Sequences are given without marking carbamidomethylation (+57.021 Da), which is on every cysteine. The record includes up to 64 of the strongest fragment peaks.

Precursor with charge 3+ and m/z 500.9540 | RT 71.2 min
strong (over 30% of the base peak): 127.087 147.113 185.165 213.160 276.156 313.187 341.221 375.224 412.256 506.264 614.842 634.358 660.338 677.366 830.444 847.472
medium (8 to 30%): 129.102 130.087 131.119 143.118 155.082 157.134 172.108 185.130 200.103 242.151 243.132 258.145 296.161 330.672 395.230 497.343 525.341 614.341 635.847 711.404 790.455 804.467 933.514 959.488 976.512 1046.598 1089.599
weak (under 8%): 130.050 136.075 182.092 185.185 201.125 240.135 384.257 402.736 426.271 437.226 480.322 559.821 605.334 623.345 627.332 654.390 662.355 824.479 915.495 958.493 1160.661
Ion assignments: 147.113 (y1 +K); 276.156 (y2 +E); 375.224 (y3 +V); 506.264 (y4 +M); 677.366 (y5 +K[Carbamyl]); 790.455 (y6 +L); 847.472 (y7 +G); 976.512 (y8 +E); 1089.599 (y9 +L); 213.160 (b2 +VL); 341.221 (b3 +Q); 412.256 (b4 +A); 525.341 (b5 +L); 711.404 (b7 +EG); 129.102 (y1-H2O); 130.087 (y1-NH3); 258.145 (y2-H2O); 660.338 (y5-NH3); 330.672 (y5-NH3++); 830.444 (y7-NH3); 959.488 (y8-NH3); 635.847 (y11-H2O++); 395.230 (b4-NH3); 185.165 (a2); 497.343 (a5); 157.134 (internal-AL-CO); 172.108 (internal-QA-CO); 185.130 (internal-AL); 200.103 (internal-QA); 242.151 (internal-LQ); 243.132 (internal-LE); 313.187 (internal-LQA); 426.271 (internal-LQAL)
Interpretation: VLQALEGLK[Carbamyl]MVEK 90%
Elemental formula: C66H117N17O20S; Theoretical neutral mass: 1499.8382 Da; Precursor mass error: +1.3 ppm; Explained intensity: 71%; Cleavages seen: 11 of 12; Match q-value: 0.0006; Source protein: Small ribosomal subunit protein eS19 (RPS19, P39019); Position in protein: 103-115; Measured neutral mass: 1499.840 Da

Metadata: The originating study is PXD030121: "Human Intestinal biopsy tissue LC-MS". Source organism: Homo sapiens. The sample: material: colon biopsy tissue; clinical group: severe ulcerative colitis; treatment: none (no infliximab history). The digestion used trypsin. Spectra were recorded on Orbitrap Exploris 480 using HCD fragmentation.